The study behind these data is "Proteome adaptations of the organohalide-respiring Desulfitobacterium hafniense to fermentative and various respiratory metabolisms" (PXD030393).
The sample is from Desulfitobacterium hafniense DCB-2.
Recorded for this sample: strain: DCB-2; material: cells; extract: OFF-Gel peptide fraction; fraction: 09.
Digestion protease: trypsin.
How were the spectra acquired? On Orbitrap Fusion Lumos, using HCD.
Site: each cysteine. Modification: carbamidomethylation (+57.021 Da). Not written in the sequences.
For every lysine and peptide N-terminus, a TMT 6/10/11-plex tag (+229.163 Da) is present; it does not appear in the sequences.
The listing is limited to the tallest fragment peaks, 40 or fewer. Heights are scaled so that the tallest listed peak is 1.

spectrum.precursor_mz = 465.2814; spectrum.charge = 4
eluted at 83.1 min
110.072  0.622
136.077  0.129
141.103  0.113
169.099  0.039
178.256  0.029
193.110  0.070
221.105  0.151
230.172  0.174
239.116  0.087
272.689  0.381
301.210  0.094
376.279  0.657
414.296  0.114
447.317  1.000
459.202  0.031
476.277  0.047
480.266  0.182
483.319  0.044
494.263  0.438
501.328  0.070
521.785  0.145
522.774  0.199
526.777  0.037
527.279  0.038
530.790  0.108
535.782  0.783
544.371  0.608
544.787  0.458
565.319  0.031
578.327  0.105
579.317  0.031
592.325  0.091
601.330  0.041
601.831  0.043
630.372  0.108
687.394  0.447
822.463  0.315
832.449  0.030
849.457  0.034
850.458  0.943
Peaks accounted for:
- y1 +K, 376.279
- y2 +A, 447.317
- y3 +P, 544.371
- y3++, 272.689
- b1 +A, 301.210
- b2 +I, 414.296
- b3 +S, 501.328
- b4 +E, 630.372
- b5 +G, 687.394
- b6 +Y, 850.458
- b7++ +H, 494.263
- b8++ +T, 544.787
- b9++ +L, 601.330
- b3-H2O, 483.319
- b6-H2O, 832.449
- b8-H2O++, 535.782
- b9-H2O++, 592.325
- a6, 822.463
- int. PA-CO, 141.103
- int. PA, 169.099
- int. HT-H2O, 221.105
- int. HT, 239.116
- int. GYHT, 459.202
- H immonium, 110.072
- Y immonium, 136.077
- cleaved tag, 230.172
- b9++ 13C, 601.831
Best candidate: AISEGYHTLIPAK [0.99]
Molecular formula: C80[13C]8H142N18[15N]2O23; Monoisotopic mass: 1857.0766 Da; Mass error: +10.7 ppm; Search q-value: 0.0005; Protein match: DNA mismatch repair protein MutL (mutL, B8FWE6); Protein positions: 268-280; Protein's organism: Desulfitobacterium hafniense; Order not fixed by the main ion series: none